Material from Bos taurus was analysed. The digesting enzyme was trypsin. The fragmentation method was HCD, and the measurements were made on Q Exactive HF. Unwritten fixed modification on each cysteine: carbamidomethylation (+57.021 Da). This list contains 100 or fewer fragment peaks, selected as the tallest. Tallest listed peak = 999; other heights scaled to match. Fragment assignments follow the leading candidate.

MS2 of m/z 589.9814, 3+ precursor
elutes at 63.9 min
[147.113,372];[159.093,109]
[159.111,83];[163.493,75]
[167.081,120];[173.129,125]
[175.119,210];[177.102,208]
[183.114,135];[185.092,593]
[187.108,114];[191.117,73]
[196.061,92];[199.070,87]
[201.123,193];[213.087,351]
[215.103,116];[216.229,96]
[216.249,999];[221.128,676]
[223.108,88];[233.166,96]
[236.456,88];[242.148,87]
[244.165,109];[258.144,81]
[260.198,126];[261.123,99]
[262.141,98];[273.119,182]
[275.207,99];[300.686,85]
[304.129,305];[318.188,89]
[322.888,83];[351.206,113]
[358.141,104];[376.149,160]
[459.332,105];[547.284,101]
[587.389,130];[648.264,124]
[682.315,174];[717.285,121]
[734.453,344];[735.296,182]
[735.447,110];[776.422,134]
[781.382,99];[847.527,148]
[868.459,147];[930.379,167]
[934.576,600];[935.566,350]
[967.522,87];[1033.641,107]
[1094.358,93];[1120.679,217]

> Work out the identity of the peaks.
147.113 = y1 | 275.207 = y2 | 459.332 = y4 | 587.389 = y5 | 734.453 = y6 | 847.527 = y7 | 934.576 = y8 | 1033.641 = y9 | 1120.679 = y10 | 213.087 = b2 | 376.149 = b3 | 648.264 = b6 | 735.296 = b7 | 358.141 = b3-H2O | 717.285 = b7-H2O | 185.092 = a2 | 273.119 = internal SGQ

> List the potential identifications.
DPYSGQSVSLFQALKK [near certain]

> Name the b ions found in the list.
b2, b3, b6 and b7.

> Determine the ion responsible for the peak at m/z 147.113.
The peak at m/z 147.113 comes from y1, that is, the last residue (K), charge 1+.